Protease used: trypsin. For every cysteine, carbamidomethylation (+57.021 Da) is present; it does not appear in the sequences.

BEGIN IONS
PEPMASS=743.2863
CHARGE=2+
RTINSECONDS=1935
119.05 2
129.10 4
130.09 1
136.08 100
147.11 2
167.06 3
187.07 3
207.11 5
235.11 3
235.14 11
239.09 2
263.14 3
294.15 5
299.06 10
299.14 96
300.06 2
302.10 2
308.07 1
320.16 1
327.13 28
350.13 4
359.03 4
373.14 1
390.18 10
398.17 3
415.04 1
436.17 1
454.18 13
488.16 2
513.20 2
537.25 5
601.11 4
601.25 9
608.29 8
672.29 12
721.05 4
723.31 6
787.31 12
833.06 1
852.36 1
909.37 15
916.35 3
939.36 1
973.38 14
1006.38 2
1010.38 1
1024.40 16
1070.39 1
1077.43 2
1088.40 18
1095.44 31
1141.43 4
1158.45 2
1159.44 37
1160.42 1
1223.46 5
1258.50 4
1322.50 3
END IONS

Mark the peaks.
136.08 → imm. Y
299.14 → a2
1159.44 → y10
1095.44 → y10-64
327.13 → b2
1088.40 → y9
1024.40 → y9-64
909.37 → y8-64
973.38 → y8
454.18 → y3
787.31 → y6
672.29 → y5
390.18 → y3-64
601.25 → y4
608.29 → y5-64
723.31 → y6-64
537.25 → y4-64
294.15 → y2
207.11 → internal YA-28
1258.50 → y11-64
1141.43 → y10-18
129.10 → y1-18
350.13 → internal YAD
1322.50 → y11
235.11 → internal YA
398.17 → b3
916.35 → y7
187.07 → internal AD
302.10 → internal DGE
513.20 → b4
147.11 → y1
130.09 → y1-17
1070.39 → y9-18
436.17 → y3-18
852.36 → y7-64
308.07 → internal CM(ox)

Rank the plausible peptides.
YYADGEDAFCM(ox)K (secure)